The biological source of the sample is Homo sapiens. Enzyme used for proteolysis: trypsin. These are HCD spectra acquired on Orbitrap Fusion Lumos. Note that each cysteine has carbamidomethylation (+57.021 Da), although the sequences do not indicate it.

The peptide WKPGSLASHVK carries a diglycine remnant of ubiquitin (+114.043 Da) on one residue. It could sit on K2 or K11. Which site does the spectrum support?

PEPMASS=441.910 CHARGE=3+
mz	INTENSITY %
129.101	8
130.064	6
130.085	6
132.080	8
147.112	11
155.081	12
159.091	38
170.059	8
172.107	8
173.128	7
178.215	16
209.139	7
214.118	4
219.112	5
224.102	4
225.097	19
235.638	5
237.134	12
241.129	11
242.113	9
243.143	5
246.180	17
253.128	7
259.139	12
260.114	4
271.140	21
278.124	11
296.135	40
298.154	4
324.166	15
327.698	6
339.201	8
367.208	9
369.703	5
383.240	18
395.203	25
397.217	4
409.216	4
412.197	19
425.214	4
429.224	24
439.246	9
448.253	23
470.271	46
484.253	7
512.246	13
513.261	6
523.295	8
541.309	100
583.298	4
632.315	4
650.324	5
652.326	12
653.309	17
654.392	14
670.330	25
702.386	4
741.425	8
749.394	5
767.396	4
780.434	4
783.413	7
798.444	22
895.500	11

K2 is the site: WK(+114.04)PGSLASHVK. It is K2, and not K11, that fits y4 at 470.271, y5 at 541.309 and b5 at 670.330.

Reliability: confident
Fragment assignments: y1-18 (129.101), y1-17 (130.085), y1 (147.112), internal PG (155.081), imm(W) (159.091), internal HV-28 (209.139), internal PGS-18 (224.102), internal SH (225.097), y4^2+ (235.638), internal HV (237.134), internal PGS (242.113), y2 (246.180), internal ASH-18 (278.124), internal ASH (296.135), internal SHV (324.166), y6^2+ (327.698), y3 (383.240), internal ASHV (395.203), internal K(+114.04)PG (397.217), internal LASH (409.216), b2-17 (412.197), b2 (429.224), y9-18^2+ (439.246), y9^2+ (448.253), y4 (470.271), internal K(+114.04)PGS (484.253), y5-18 (523.295), y5 (541.309), b4 (583.298), b5-17 (653.309), y6 (654.392), b5 (670.330), y7 (741.425), y8-18 (780.434), b6 (783.413), y8 (798.444), y9 (895.500)